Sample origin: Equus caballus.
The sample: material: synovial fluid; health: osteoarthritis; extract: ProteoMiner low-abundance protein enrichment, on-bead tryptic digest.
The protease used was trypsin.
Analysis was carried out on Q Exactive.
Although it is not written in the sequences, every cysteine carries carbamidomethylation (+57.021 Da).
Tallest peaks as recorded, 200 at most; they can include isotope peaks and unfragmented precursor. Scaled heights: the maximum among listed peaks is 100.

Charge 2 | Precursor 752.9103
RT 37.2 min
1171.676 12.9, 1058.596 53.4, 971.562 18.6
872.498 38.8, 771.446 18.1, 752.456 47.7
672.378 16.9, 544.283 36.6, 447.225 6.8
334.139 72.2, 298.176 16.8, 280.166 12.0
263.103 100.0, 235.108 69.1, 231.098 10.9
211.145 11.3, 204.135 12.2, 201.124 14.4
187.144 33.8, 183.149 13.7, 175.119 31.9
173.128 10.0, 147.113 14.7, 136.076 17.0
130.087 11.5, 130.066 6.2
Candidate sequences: {"DFAISVTVKPNSAR": "very strong"}
Modified residues: none | Chemical formula: C66H109N19O21 | Precursor mass error: +1.0 ppm | Intensity explained: 71% | Backbone bonds with an ion: 10 of 13 | Order not fixed by the main ion series: D1-F2, N11-A13
Peaks accounted for:
| m/z | ion |
|---|---|
| 263.103 | b2 |
| 334.139 | b3 |
| 235.108 | a2 |
| 1058.596 | b10 |
| 872.498 | y8 |
| 544.283 | y5 |
| 175.119 | y1 |
| 971.562 | y9 |
| 771.446 | y7 |
| 672.378 | y6 |
| 201.124 | internal IS |
| 1171.676 | y11 |
| 173.128 | internal IS-CO |
| 447.225 | b4 |